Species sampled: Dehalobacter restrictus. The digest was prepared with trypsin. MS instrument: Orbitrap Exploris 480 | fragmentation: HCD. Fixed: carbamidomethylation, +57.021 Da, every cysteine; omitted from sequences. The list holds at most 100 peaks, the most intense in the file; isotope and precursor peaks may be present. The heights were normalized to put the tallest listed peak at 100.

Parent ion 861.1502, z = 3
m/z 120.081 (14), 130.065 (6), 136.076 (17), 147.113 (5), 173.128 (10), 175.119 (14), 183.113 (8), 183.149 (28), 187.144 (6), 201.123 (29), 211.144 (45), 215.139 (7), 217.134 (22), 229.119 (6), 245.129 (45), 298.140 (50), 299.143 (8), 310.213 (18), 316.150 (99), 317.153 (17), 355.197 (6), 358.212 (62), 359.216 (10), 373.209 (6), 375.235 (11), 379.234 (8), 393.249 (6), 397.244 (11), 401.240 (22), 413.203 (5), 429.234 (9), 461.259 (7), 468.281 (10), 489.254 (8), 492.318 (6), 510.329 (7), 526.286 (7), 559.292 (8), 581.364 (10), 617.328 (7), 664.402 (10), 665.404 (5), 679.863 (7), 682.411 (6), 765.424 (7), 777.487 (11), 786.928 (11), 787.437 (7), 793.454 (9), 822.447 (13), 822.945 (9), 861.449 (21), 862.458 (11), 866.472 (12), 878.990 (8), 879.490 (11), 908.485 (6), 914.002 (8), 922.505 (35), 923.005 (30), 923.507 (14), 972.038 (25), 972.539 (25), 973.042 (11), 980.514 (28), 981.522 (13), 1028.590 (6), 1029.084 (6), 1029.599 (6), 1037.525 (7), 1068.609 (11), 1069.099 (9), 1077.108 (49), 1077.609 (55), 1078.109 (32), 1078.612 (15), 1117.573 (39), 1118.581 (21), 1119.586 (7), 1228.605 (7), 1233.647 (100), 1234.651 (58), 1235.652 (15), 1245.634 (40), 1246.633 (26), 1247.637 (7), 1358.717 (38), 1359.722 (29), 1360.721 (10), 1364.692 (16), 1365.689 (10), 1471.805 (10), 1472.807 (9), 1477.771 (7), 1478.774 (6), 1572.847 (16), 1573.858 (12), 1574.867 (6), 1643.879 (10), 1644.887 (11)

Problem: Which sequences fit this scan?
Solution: LSDLPLVSLATIIQHNTSGFVSLR [firm, 99%]

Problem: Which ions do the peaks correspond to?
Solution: 316.15 -> b3; 358.21 -> y3-NH3; 1077.61 -> y20^2 iso1; 298.14 -> b3-H2O; 1077.11 -> y20^2; 211.14 -> internal LP; 1245.63 -> y11; 1117.57 -> y10; 1358.72 -> y12; 922.51 -> y17^2; 1078.11 -> y20^2 iso2; 923.01 -> y17^2 iso1; 1359.72 -> y12 iso1; 201.12 -> b2; 183.15 -> internal LP-CO; 980.51 -> y9; 1246.63 -> y11 iso1; 972.04 -> y18^2; 972.54 -> y18^2 iso1; 401.24 -> a4; 1118.58 -> y10 iso1; 310.21 -> internal PLV; 317.15 -> b3 iso1; 1572.85 -> y14; 1078.61 -> y20^2 iso3; 923.51 -> y17^2 iso2; 175.12 -> y1; 120.08 -> imm(F); 822.45 -> y15^2; 981.52 -> y9 iso1; 1573.86 -> y14 iso1; 866.47 -> y8; 375.24 -> y3; 397.24 -> internal PLVS; 786.93 -> y14^2; 973.04 -> y18^2 iso2; 1644.89 -> y15 iso1; 879.49 -> y16^2 iso1; 581.36 -> internal PLVSLA; 359.22 -> y3-NH3 iso1; 1471.81 -> y13; 173.13 -> a2; 1643.88 -> y15; 1360.72 -> y12 iso2; 822.95 -> y15^2 iso1; 1472.81 -> y13 iso1; 429.23 -> b4; 559.29 -> y10^2; 183.11 -> b2-H2O; 299.14 -> b3-H2O iso1; 878.99 -> y16^2; 526.29 -> b5; 1247.64 -> y11 iso2; 510.33 -> internal PLVSL; 765.42 -> y7; 787.44 -> y14^2 iso1; 1228.61 -> y11-NH3; 215.14 -> internal TI; 679.86 -> y12^2; 1119.59 -> y10 iso2; 1574.87 -> y14 iso2; 1028.59 -> y19^2; 187.14 -> internal TI-CO; 229.12 -> internal DL; 373.21 -> internal SLAT; 1029.08 -> y19^2 iso1; 413.20 -> internal SDLP

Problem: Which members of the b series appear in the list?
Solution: b2, b3, b4 and b5.

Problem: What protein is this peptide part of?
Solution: ABC transporter substrate-binding protein (GQ588_06445, A0A857DHX7), residues 107 to 130.

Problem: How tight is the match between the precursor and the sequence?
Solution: By calculation the m/z is 861.1498, which means an error of +0.5 ppm.